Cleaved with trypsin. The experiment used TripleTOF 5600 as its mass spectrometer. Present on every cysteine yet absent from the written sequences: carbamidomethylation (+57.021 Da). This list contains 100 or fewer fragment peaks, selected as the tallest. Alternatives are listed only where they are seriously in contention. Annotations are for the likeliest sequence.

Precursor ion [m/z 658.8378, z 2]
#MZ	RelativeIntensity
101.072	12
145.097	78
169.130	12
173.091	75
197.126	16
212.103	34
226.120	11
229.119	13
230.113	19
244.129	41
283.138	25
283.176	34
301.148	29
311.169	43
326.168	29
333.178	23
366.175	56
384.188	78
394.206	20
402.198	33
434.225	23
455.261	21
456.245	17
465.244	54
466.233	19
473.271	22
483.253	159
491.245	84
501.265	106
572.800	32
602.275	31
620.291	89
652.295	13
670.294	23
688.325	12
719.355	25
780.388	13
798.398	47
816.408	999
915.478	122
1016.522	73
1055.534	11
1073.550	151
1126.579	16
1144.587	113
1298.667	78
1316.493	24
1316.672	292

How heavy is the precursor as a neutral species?
The neutral mass is 1315.661 Da, from (m/z − 1.00728) × 2.

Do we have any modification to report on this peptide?
No.

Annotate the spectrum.
y_8: 816.408
prec: 1316.672
b_6-18: 483.253
y_11: 1073.550
y_9: 915.478
y_12: 1144.587
b_6: 501.265
y_6: 620.291
y_5: 491.245
b_5-18: 384.188
a_2: 145.097
b_2: 173.091
y_10: 1016.522
y_8-18: 798.398
b_3: 244.129
internal AGT-18: 212.103
b_5: 402.198
y_12^2: 572.800
y_6-18: 602.275
b_4: 301.148
internal PVE: 326.168
y_7: 719.355
b_4-18: 283.138
y_4: 434.225
y_3: 333.178
a_6: 473.271
internal AGT: 230.113
internal VP: 197.126
y_12-18: 1126.579
internal VE: 229.119
b_3-18: 226.120
y_11-18: 1055.534

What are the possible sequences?
TAAGTVPVEGTGEK (very high, 99%)

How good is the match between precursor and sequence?
theoretical_mz=658.8383; error=-0.7 ppm.